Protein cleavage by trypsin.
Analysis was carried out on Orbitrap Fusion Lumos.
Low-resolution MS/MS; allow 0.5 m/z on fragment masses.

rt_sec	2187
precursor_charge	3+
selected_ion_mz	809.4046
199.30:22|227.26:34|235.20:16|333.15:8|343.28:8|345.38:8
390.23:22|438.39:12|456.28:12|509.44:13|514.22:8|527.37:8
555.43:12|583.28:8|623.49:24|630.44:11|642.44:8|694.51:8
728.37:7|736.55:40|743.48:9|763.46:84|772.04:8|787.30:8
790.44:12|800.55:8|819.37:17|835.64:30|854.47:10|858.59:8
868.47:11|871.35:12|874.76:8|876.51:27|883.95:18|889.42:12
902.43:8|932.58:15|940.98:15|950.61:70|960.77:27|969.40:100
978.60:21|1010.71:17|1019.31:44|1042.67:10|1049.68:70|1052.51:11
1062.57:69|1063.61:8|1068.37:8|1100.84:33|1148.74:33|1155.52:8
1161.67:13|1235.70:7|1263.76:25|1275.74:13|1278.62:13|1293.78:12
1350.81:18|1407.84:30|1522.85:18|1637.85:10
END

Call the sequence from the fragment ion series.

Precursor: m/z 809.4046; charge: 3+; neutral mass: 2425.192 Da.

In the y series, reading runs from the C-terminus and begins at water plus a proton (19.018):
y ion 438.39: +419.37 = a gap that this step does not resolve
y ion 509.44: +71.05 = A
y ion 623.49: +114.05 = N
y ion 736.55: +113.06 = L/I
y ion 835.64: +99.09 = V
y ion 950.61: +114.97 = D
y ion 1049.68: +99.07 = V
y ion 1148.74: +99.06 = V
y ion 1263.76: +115.02 = D
y ion 1350.81: +87.05 = S
y ion 1407.84: +57.03 = G
y ion 1522.85: +115.01 = D
y ion 1637.85: +115.00 = D
From the end of the y ladder to the whole peptide (MH+): 788.35 = a gap that this step does not resolve

b series | from N-terminus | start H+ (1.007):
b2 227.26: +226.25 = perhaps E + P, or L/I + L/I (order unknown)
b3 390.23: +162.97 = Y
b ion 1278.62: +888.39 = a gap that this step does not resolve

The complement of y 1637.85 lies 399.13 from b 390.23: a gap that this step does not resolve

So far the sequence reads [226.25]Y[399.13]DDGSDVVDVLNA[419.37], with masses in place of the unread parts. I and L are not distinguished.

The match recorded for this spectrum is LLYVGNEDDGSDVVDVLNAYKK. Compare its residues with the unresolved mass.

- LL: calculated 226.168, observed 226.25
- VGNE: calculated 399.175, observed 399.13
- YKK: calculated 419.253, observed 419.37
The whole peptide comes to 2425.201 Da, against 2425.192 measured.

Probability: 99%
What each peak is:
199.30 a2
227.26 b2
390.23 b3
438.39 y3
509.44 y4
623.49 y5
642.44 b6-H2O
736.55 y6
772.04 y21 3+
787.30 b15-H2O 2+
819.37 y15 2+
835.64 y7
876.51 a8
883.95 y16 2+
902.43 b17 2+
940.98 y17 2+
950.61 y8
960.77 y18-H2O 2+
969.40 y18 2+
1019.31 y19 2+
1049.68 y9
1100.84 y20 2+
1148.74 y10
1263.76 y11
1278.62 b12
1350.81 y12
1407.84 y13
1522.85 y14
1637.85 y15